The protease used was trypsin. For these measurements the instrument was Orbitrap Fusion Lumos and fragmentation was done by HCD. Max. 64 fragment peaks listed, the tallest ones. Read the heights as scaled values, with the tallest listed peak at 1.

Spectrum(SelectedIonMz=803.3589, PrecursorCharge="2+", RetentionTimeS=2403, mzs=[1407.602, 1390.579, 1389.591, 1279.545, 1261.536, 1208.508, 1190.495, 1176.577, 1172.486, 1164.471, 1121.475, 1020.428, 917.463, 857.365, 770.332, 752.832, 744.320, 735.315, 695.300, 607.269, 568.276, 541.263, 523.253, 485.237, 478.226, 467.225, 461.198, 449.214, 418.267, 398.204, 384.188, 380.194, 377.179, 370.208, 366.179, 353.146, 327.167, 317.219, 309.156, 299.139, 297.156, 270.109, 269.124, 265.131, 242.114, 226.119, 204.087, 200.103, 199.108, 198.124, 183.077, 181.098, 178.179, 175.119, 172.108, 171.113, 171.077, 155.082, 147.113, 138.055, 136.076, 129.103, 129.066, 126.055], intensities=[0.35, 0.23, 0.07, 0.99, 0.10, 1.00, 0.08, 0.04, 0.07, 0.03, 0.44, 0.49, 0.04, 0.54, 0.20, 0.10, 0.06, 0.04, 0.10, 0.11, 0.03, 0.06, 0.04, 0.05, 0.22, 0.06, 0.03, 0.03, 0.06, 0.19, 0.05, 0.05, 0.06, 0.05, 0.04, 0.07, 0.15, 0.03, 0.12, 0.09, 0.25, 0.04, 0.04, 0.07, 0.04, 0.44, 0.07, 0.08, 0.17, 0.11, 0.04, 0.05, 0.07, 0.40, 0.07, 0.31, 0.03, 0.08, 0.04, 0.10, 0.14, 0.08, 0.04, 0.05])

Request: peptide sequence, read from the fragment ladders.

A neutral mass of 1604.703 Da follows from the precursor at m/z 803.3589 with charge 2+.

Starting from water plus a proton (19.018), the y series reads from the C-terminus:
y1 175.119: +156.101 = R
y3 377.179: +202.060 = possibly A + M, or D + S
y4 478.226: +101.047 = T
y5 607.269: +129.043 = E
y6 770.332: +163.063 = Y
y7 857.365: +87.033 = S
y8 1020.428: +163.063 = Y
y9 1121.475: +101.047 = T
y10 1208.508: +87.033 = S
y11 1279.545: +71.037 = A
y12 1407.602: +128.057 = Q
The last y ion falls 198.11 short of MH+, which corresponds to possibly P + T

b ladder from the N-terminus, baseline proton = 1.007:
b2 199.108: +198.101 = possibly P + T
b3 327.167: +128.059 = Q
b4 398.204: +71.037 = A
b5 485.237: +87.033 = S

Partial sequence: <gap 198.101>QASTYSYET<gap 202.060>R.

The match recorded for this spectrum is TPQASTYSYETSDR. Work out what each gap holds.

TP weighs 198.100, for the gap of 198.101.
SD weighs 202.059, for the gap of 202.060.
Calculated mass 1604.695 Da; observed 1604.703 Da.

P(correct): 99%
Annotated peaks:
m/z 136.076: immonium Y
m/z 171.113: a2
m/z 172.108: int. QA-CO
m/z 175.119: y1
m/z 181.098: b2-H2O
m/z 198.124: int. PQ-CO
m/z 199.108: b2
m/z 200.103: int. QA
m/z 226.119: int. PQ
m/z 297.156: int. PQA
m/z 309.156: b3-H2O
m/z 327.167: b3
m/z 370.208: a4
m/z 377.179: y3
m/z 380.194: b4-H2O
m/z 384.188: int. PQAS
m/z 398.204: b4
m/z 461.198: y4-NH3
m/z 467.225: b5-H2O
m/z 478.226: y4
m/z 485.237: b5
m/z 568.276: b6-H2O
m/z 607.269: y5
m/z 695.300: y12-H2O 2+
m/z 744.320: y13-NH3 2+
m/z 752.832: y13 2+
m/z 770.332: y6
m/z 857.365: y7
m/z 1020.428: y8
m/z 1121.475: y9
m/z 1190.495: y10-H2O
m/z 1208.508: y10
m/z 1261.536: y11-H2O
m/z 1279.545: y11
m/z 1389.591: y12-H2O
m/z 1390.579: y12-NH3
m/z 1407.602: y12